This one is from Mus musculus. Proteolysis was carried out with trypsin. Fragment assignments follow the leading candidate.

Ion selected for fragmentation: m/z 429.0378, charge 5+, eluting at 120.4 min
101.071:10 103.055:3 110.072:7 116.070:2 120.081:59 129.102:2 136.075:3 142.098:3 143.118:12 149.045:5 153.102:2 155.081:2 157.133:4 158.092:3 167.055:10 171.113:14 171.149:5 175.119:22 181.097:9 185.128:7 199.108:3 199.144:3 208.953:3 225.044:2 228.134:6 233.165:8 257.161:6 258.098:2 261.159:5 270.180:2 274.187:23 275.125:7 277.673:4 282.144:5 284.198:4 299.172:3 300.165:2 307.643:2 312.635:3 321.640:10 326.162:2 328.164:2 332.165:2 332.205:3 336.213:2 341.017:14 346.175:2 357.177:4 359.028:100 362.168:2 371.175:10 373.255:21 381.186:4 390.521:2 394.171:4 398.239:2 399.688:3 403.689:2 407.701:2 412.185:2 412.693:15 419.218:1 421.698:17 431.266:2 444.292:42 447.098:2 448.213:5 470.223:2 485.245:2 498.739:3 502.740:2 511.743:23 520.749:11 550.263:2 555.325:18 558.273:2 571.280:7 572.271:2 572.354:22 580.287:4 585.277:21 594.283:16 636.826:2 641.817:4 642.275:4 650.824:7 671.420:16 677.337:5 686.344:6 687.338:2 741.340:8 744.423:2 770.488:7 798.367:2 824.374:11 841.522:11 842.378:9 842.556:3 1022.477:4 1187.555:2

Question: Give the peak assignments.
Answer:
y1 +R: 175.119
y2 +V: 274.187
y3 +V: 373.255
y4 +A: 444.292
y5 +Q: 572.354
y6 +V: 671.420
y6^2: 336.213
y7 +V: 770.488
y8 +A: 841.522
b2 +HH: 275.125
b3 +H: 412.185
b5 +TE: 642.275
b5^2: 321.640
b6 +V: 741.340
b6^2: 371.175
b7^2 +T: 421.698
b8^2 +P: 470.223
b9^2 +T: 520.749
b10 +F: 1187.555
b10^2: 594.283
b11^2 +I: 650.824
b12^2 +A: 686.344
y1-NH3: 158.092
y2-NH3: 257.161
y5-NH3: 555.325
b3-H2O: 394.171
b5-H2O^2: 312.635
b6-H2O^2: 362.168
b7-H2O: 824.374
b7-H2O^2: 412.693
b9-H2O: 1022.477
b9-H2O^2: 511.743
b10-H2O^2: 585.277
b11-H2O^2: 641.817
b12-H2O^2: 677.337
int. AV-CO: 143.118
int. IA-CO: 157.133
int. AV: 171.113
int. VV-CO: 171.149
int. TP-H2O: 181.097
int. IA: 185.128
int. TP: 199.108
int. VV: 199.144
int. VQ: 228.134
int. FI-CO: 233.165
int. FI: 261.159
int. AVV: 270.180
int. IAV: 284.198
int. VQA: 299.172
int. PTF-H2O: 328.164
int. PTF: 346.175
int. AVVQ: 398.239
int. FIAV: 431.266
immonium Q: 101.071
immonium H: 110.072
immonium F: 120.081

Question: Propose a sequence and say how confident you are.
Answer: HHHTEVTPTFIAVVQAVVR
P(correct): 99%
Runners-up: none

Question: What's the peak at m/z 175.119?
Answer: Ion: y1. m/z: 175.119. Corresponds to the last residue (R), charge 1+.

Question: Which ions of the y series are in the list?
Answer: y1, y2, y3, y4, y5, y6, y7 and y8.